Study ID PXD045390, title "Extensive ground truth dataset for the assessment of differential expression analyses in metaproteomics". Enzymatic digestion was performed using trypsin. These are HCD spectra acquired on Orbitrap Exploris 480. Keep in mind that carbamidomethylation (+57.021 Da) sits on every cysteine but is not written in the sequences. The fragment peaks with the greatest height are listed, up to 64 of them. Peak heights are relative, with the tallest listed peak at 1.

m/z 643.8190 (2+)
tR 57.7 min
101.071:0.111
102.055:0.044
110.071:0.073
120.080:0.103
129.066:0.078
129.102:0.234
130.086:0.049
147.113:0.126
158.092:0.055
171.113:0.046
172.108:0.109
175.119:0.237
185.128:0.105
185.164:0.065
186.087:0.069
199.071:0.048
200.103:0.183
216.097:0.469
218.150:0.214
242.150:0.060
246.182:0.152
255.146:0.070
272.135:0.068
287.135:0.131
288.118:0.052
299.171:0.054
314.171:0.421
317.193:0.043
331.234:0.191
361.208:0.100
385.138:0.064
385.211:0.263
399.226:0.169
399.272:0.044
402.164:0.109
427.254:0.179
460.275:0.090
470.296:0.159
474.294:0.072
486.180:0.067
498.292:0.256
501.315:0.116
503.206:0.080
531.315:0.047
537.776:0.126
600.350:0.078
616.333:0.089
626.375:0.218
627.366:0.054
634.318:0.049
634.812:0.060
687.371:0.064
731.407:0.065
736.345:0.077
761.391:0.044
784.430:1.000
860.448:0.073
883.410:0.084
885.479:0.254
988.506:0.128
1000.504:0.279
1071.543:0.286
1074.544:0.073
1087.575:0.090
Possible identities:
* TNADTPADALAAR - 99%
Mods: none; Formula: C52H87N17O21; Calculated mass: 1285.6262 Da; Precursor mass error: -2.2 ppm; Cleavages seen: 9 of 12; Neutral mass: 1285.623 Da; Order not fixed by the main ion series: T1-N2, A9-L10
Annotation: y_1 (175.119), y_3 (317.193), y_5 (501.315), y_6 (616.333), y_7 (687.371), y_8 (784.430), y_9 (885.479), y_10 (1000.504), y_11 (1071.543), b_2 (216.097), b_3 (287.135), b_4 (402.164), b_5 (503.206), y_1-NH3 (158.092), b_2-NH3 (199.071), b_4-NH3 (385.138), b_5-NH3 (486.180), precursor-H2O^2+ (634.812), internal-ADT (288.118)